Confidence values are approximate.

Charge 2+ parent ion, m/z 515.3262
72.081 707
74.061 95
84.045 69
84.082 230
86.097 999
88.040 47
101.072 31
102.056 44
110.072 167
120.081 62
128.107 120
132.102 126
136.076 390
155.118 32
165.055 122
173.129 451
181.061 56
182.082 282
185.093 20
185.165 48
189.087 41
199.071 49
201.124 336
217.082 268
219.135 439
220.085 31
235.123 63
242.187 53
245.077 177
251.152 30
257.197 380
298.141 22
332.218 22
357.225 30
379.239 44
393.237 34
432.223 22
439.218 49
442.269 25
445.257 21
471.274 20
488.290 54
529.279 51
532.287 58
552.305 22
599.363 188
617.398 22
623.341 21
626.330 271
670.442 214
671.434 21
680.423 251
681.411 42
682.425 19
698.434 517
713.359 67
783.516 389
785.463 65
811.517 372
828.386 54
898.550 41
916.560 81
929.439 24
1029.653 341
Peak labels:
| m/z | ion |
|---|---|
| 132.102 | y1 |
| 219.135 | y2 |
| 332.218 | y3 |
| 201.124 | b2 |
| 357.225 | b3 |
| 471.274 | b4 |
| 599.363 | b5 |
| 698.434 | b6 |
| 811.517 | b7 |
| 898.550 | b8 |
| 680.423 | b6-H2O |
| 681.411 | b6-NH3 |
| 173.129 | a2 |
| 670.442 | a6 |
| 783.516 | a7 |
| 72.081 | immonium V |
| 84.082 | immonium K-NH3 |
| 86.097 | immonium L/I |
Match: SLRNKVISL
Certainty: confident, 99%
Mods: none; Calculated monoisotopic mass: 1028.6342 Da; Error: +3.5 ppm; Bond coverage: 7 of 8; Protein: Sentrin-specific protease 7 (SENP7, Q9BQF6); Position in protein: 66-74; Order not fixed by the main ion series: S1-L2

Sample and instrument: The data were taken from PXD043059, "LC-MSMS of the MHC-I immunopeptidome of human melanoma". organism=Homo sapiens. Sample conditions: extract: MHC class I immunoprecipitated peptides. Digestion enzyme: none used. The mass spectrometer used for acquisition was orbitrap.